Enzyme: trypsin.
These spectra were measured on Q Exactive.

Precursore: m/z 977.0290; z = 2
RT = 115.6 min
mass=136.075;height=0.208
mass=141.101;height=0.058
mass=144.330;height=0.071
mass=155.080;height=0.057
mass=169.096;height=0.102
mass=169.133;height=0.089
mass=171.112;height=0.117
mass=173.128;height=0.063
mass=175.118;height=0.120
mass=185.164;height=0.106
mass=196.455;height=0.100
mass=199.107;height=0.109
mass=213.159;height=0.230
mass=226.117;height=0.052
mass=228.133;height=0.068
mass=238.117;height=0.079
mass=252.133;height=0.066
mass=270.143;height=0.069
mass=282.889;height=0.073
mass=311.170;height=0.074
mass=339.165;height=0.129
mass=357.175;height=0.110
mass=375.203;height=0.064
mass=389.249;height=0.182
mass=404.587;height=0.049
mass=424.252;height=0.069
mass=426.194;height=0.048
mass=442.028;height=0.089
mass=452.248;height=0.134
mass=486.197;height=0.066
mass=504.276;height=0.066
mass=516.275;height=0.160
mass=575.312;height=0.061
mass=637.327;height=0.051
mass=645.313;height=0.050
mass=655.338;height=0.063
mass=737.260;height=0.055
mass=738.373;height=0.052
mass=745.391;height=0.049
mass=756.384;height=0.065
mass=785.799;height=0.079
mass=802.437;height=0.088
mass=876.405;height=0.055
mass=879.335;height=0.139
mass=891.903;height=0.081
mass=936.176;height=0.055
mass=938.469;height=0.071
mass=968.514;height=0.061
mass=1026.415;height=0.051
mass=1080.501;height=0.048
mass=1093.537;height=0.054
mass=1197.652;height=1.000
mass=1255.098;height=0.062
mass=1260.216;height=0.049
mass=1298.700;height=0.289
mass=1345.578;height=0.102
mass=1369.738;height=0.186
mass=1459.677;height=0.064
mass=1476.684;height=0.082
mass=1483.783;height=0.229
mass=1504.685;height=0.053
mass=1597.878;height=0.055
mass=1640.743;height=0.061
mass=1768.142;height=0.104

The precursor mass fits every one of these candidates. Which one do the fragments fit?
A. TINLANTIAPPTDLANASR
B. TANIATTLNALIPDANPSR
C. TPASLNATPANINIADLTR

Candidate C. b and y ions with a match: 2 for A, 1 for B and 14 for C.

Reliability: 0.90
Peak labels: y1 at 175.118, y3 at 389.249, y4 at 504.276, y5 at 575.312, y7 at 802.437, y11 at 1197.652, y12 at 1298.700, y13 at 1369.738, y14 at 1483.783, b2 at 199.107, b3 at 270.143, b4 at 357.175, b7 at 655.338, b8 at 756.384, b3-18 at 252.133, b4-18 at 339.165, b5-18 at 452.248, b7-18 at 637.327, b8-18 at 738.373, a2 at 171.112, parent-17^2+ at 968.514, internal PA-28 at 141.101, internal PA at 169.096, internal LN at 228.133